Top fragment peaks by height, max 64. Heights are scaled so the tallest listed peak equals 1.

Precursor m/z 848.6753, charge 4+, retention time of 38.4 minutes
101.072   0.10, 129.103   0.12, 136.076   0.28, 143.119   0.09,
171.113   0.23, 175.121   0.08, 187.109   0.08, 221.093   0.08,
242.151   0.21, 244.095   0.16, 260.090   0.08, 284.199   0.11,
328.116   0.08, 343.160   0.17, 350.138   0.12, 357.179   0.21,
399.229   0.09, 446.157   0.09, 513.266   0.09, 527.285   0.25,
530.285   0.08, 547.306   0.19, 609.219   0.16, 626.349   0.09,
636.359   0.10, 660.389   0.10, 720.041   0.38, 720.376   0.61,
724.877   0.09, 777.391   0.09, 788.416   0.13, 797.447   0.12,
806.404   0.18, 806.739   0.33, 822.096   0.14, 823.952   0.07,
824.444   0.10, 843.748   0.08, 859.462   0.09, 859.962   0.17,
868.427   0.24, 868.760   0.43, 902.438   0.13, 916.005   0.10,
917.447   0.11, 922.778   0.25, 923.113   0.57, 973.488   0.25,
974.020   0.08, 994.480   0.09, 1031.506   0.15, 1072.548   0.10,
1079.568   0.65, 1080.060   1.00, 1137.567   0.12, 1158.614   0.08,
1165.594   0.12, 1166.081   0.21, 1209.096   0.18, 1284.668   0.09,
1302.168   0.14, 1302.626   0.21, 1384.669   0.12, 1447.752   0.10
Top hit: VAIQDVYGESGDPDDLAAKYGLTTDHIMAAVR, probability 99%
Formula: C147H231N39O51S
Error: +9.4 ppm
Bond coverage: 18 of 31
Protein match: Transketolase (C3Y92_20370, A0A4P6I673)
Residues: 272-303
Measured neutral mass: 3390.672 Da
Ion assignments: 1080.060 (y20++ isotope); 1079.568 (y20++); 720.376 (y20+++ isotope); 923.113 (y26+++ isotope); 868.760 (y25+++ isotope); 720.041 (y20+++); 806.739 (y23+++ isotope); 136.076 (Y immonium); 922.778 (y26+++); 527.285 (b5); 868.427 (y25+++); 171.113 (b2); 357.179 (int IQD); 242.151 (int AAV); 547.306 (y5); 806.404 (y23+++); 1209.096 (y23++); 859.962 (y16++ isotope); 788.416 (y14++); 1165.594 (y22++); 350.138 (int YGE); 797.447 (y7); 284.199 (b3); 1447.752 (y13); 660.389 (y6); 101.072 (Q immonium); 916.005 (y17++); 143.119 (a2); 1284.668 (y12); 859.462 (y16++); 626.349 (b6); 777.391 (y22+++); 399.229 (y7++); 260.090 (int SGD); 328.116 (int DPD); 175.121 (y1); 530.285 (y5-NH3); 823.952 (y15++)

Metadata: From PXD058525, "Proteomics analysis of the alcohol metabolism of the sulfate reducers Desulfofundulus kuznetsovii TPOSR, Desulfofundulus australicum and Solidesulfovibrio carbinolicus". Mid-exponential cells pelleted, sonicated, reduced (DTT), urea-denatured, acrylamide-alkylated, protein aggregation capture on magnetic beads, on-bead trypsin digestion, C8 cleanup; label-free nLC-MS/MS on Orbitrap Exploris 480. Recorded for this sample: material: cells; genotype: wild type; treatment: electron donor: methanol; dose: 20 mM; medium: sulfate basal medium with cobalt and vitamin B12; time: mid-exponential phase. The proteins underwent trypsin digestion. Instrument and fragmentation method: Orbitrap Exploris 480, HCD.